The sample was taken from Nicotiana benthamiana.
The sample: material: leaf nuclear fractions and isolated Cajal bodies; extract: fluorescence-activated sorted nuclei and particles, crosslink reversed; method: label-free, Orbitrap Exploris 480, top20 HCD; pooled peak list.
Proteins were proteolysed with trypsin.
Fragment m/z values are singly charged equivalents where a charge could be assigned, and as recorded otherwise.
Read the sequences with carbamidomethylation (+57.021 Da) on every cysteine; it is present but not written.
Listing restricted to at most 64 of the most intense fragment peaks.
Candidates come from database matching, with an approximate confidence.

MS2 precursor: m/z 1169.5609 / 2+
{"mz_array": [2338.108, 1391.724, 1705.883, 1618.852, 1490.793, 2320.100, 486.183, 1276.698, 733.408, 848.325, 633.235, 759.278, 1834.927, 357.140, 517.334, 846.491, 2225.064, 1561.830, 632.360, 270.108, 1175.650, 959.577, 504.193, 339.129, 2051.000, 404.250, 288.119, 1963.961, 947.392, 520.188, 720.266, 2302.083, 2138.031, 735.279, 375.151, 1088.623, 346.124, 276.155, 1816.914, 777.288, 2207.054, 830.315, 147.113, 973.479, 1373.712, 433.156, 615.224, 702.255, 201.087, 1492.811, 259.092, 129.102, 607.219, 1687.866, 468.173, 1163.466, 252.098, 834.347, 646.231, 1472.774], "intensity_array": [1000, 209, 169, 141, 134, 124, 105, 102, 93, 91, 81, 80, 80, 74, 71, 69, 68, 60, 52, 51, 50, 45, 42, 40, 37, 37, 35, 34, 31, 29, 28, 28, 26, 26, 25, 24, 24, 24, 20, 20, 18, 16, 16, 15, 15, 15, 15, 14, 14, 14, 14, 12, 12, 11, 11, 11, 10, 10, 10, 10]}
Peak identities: 147.113 y1 +K; 276.155 y2 +E; 404.250 y3 +K; 517.334 y4 +L; 632.360 y5 +D; 733.408 y6 +T; 846.491 y7 +L; 959.577 y8 +L; 1088.623 y9 +E; 1175.650 y10 +S; 1276.698 y11 +T; 1391.724 y12 +D; 1490.793 y13 +V; 1561.830 y14 +A; 1618.852 y15 +G; 1705.883 y16 +S; 1834.927 y17 +E; 1963.961 y18 +E; 2051.000 y19 +S; 2138.031 y20 +S; 2225.064 y21 +S; 201.087 b2 +[Acetyl]-AS; 288.119 b3 +S; 375.151 b4 +S; 504.193 b5 +E; 633.235 b6 +E; 720.266 b7 +S; 777.288 b8 +G; 848.325 b9 +A; 947.392 b10 +V; 1163.466 b12 +DT; 129.102 y1-18; 1373.712 y12-18; 1472.774 y13-18; 1687.866 y16-18; 1816.914 y17-18; 973.479 y18-18^2+; 2207.054 y21-18; 270.108 b3-18; 357.140 b4-18; 486.183 b5-18; 615.224 b6-18; 702.255 b7-18; 759.278 b8-18; 830.315 b9-18; 2338.108 prec; 259.092 internal-EE; 346.124 internal-SEE; 433.156 internal-SSEE
Proposed peptide: [Acetyl]-ASSSEESGAVDTSELLTDLKEK
Confidence: 85%
Lower-ranked matches: something unlisted [15%]
Modifications: acetylation on the N-terminus
Elemental formula: C96H160N24O43
Monoisotopic mass: 2337.1071 Da
Matched intensity: 92%
Bond coverage: 21 of 21
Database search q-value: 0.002
Neutral mass: 2337.107 Da